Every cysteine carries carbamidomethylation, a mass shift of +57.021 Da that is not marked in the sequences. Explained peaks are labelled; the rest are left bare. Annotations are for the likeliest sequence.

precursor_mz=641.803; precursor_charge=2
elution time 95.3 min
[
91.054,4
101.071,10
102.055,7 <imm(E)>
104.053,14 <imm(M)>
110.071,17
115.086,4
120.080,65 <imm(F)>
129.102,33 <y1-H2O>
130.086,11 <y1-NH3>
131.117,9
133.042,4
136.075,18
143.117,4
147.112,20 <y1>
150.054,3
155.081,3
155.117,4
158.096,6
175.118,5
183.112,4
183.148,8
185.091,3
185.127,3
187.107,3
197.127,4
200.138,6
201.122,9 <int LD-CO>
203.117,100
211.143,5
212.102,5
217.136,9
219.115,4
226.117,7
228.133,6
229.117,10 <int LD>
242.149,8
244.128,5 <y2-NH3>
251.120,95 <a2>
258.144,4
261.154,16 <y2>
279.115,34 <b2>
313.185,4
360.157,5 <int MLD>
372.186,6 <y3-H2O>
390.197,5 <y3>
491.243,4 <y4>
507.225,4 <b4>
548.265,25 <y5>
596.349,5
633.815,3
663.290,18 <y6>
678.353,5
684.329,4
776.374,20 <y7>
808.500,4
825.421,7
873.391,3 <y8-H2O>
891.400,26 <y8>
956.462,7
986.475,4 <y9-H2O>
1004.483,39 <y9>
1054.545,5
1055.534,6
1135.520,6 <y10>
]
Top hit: FMLDLDGTENK
Estimated confidence: confident
Formula: C55H87N13O20S | Backbone bonds with an ion: 10 of 10 | Species: Sparus aurata | Neutral mass: 1281.591 Da | Stretches of unproven order: none

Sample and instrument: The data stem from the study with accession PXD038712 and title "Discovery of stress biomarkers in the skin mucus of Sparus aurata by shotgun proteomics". The sample analysed here came from Sparus aurata. The sample: material: skin mucus; treatment: hypoxia. Digestion was done with trypsin. Acquired on Q Exactive.